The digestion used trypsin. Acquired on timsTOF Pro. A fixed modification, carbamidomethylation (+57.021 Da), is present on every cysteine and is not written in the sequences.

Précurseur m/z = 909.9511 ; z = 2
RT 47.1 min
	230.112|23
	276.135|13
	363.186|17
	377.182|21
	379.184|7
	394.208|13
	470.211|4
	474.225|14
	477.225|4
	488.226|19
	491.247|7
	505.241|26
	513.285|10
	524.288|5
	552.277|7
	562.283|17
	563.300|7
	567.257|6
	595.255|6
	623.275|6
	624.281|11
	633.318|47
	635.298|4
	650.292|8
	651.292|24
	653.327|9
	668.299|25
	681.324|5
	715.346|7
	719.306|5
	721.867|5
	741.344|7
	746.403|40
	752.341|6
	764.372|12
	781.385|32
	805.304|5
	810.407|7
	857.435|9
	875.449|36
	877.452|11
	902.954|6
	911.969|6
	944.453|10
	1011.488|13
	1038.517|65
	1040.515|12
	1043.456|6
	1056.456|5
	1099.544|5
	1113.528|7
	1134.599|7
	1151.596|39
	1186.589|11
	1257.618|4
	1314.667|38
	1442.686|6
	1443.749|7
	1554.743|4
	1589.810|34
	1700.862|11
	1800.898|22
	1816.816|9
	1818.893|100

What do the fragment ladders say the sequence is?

From precursor m/z 909.9511 and charge 2+, the neutral mass comes to 1817.888 Da.

y-ion series, C-terminus onward, starting at 19.018 (water plus a proton):
y 363.186: +344.168 = an unassigned stretch
y 491.247: +128.061 = Q
y 562.283: +71.036 = A
y 633.318: +71.035 = A
y 746.403: +113.085 = L/I
y 875.449: +129.046 = E
y 1038.517: +163.068 = Y
y 1151.596: +113.079 = L/I
y 1314.667: +163.071 = Y
y 1589.810: +275.143 = maybe F + Q, or K + M(+15.99); order not shown
From the end of the y ladder to the whole peptide (MH+): 229.08 = maybe D + N; order not shown

b series, read from the N-terminus, starting from a proton (1.007):
b2 230.112: +229.105 = maybe Q + T; order not shown
b3 377.182: +147.070 = F
b4 505.241: +128.059 = Q
b5 668.299: +163.058 = Y
b6 781.385: +113.086 = L/I
b7 944.453: +163.068 = Y
b9 1186.589: +242.136 = maybe E + L/I, or K + N; order not shown
b10 1257.618: +71.029 = A

The steps fix (229.105 Da)FQYLYELAAQ(344.168 Da), where a mass stands for residues that they leave open. Mass does not tell L from I, so L stands for either.

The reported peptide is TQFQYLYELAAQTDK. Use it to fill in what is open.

229.105 = TQ (calculated 229.106)
344.168 = TDK (calculated 344.170)
The peptide's calculated mass is 1817.884 Da.

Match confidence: almost certain, 99%
Peaks accounted for: y3 (363.186), y4 (491.247), y5 (562.283), y6 (633.318), y7 (746.403), y8 (875.449), y9 (1038.517), y10 (1151.596), y11 (1314.667), y12++ (721.867), y13 (1589.810), b2 (230.112), b3 (377.182), b4 (505.241), b5 (668.299), b6 (781.385), b7 (944.453), b9 (1186.589), b10 (1257.618), y4-NH3 (474.225), y8-H2O (857.435), b5-H2O (650.292), b6-NH3 (764.372), b8-NH3 (1056.456), precursor (1818.893), int. QF (276.135), int. QFQY (567.257)